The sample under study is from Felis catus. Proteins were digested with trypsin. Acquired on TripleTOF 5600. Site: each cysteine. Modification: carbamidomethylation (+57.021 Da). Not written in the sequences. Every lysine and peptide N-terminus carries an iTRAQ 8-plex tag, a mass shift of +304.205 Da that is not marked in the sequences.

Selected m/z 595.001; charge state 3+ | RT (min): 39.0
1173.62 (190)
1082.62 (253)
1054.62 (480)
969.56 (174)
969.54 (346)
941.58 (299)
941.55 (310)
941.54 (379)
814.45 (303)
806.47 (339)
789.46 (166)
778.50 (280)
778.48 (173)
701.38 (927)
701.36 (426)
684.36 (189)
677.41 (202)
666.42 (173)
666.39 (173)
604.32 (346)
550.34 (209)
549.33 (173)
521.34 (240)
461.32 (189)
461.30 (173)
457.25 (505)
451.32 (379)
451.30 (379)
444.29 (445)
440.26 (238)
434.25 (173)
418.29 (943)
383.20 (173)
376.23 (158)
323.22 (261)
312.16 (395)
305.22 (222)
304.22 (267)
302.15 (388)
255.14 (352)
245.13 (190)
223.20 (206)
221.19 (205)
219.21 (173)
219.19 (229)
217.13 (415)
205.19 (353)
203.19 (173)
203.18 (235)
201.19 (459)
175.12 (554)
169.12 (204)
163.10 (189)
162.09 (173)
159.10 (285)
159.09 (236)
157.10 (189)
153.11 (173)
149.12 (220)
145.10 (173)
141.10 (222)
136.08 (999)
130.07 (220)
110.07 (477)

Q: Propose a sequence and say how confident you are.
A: RPFTYLPFGAGPR (almost certain, 99%)

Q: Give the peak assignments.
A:
136.08	Imm-Y
175.12	y1
255.14	y2-NH3
302.15	PFG internal
312.16	y3-NH3
383.20	y4-NH3
457.25	y5
461.32	b1
604.32	y6
684.36	y7-NH3
701.38	y7
789.46	b4-NH3
806.47	b4
814.45	y8
941.54	a5
969.54	b5
1082.62	b6